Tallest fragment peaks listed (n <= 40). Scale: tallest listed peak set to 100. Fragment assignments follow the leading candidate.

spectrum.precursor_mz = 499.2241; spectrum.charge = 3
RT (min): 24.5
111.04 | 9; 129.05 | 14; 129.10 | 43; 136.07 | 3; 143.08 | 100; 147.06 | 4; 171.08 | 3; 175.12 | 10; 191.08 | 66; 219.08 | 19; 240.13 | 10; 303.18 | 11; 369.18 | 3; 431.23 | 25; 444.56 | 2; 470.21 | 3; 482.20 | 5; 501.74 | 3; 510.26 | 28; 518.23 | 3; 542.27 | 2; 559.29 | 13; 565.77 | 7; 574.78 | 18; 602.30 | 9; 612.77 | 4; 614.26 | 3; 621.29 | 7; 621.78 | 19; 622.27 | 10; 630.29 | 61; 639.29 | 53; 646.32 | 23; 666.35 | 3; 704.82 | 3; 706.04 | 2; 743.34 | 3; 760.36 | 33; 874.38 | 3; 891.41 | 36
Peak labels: 175.12: y1 +R, 303.18: y2 +Q, 431.23: y3 +Q, 559.29: y4 +Q, 646.32: y5 +S, 760.36: y6 +N, 891.41: y7 +M, 510.26: y8^2+ +K, 574.78: y9^2+ +E, 639.29: y10^2+ +E, 704.82: y11^2+ +M, 470.21: y11^3+, 219.08: b2 +SM, 542.27: y4-17, 743.34: y6-17, 874.38: y7-17, 501.74: y8-17^2+, 565.77: y9-18^2+, 630.29: y10-18^2+, 191.08: a2, 518.23: int. MEEK
Call: SMEEKMNSQQQR
Chance of being right: 99%
Could also be: n/a
Calculated mass: 1494.6555 Da
Error: -3.4 ppm
Share of listed intensity explained: 62%
Source protein: MORC family CW-type zinc finger protein 1 (MORC1, Q86VD1)
Organism: Homo sapiens
Measured neutral mass: 1494.650 Da
Order not shown by the fragments: none

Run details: Organism: Homo sapiens. Proteolytic enzyme: trypsin. Fragmentation | HCD.